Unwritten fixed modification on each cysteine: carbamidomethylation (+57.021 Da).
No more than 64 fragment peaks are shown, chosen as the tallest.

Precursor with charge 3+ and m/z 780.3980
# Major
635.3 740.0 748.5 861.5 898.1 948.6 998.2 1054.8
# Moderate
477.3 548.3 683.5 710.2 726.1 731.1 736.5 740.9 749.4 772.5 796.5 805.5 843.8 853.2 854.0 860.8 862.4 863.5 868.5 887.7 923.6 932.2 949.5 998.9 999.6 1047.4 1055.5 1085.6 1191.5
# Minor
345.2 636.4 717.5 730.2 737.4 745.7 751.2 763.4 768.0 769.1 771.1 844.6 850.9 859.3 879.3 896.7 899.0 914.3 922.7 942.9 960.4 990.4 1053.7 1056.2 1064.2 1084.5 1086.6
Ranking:
1. ACIVTWHPSAQNILLSAGADSK, 99%
Elemental formula: C102H163N29O32S
Share of listed intensity explained: 60%
Cleavages seen: 12 of 21
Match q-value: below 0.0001
Peaks accounted for:
- b3+, 345.2
- y5+, 477.3
- y6+, 548.3
- y7+, 635.3
- y7+ iso1, 636.4
- b12++, 683.5
- y15++, 736.5
- b13++, 740.0
- y8+, 748.5
- y8+ iso1, 749.4
- b15++, 853.2
- y9+, 861.5
- y9+ iso1, 862.4
- b7+, 868.5
- b16-H2O++, 887.7
- b16++, 896.7
- y17++, 898.1
- b17++, 932.2
- y18++, 948.6
- y19++, 998.2
- b20++, 1053.7
- y20++, 1054.8

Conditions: Organism: Magallana gigas. Sample details: material: gill mitochondria; extract: phosphoprotein-enriched mitochondrial proteins. Digested with trypsin. Fragment masses are of low resolution, good to about 0.5 m/z.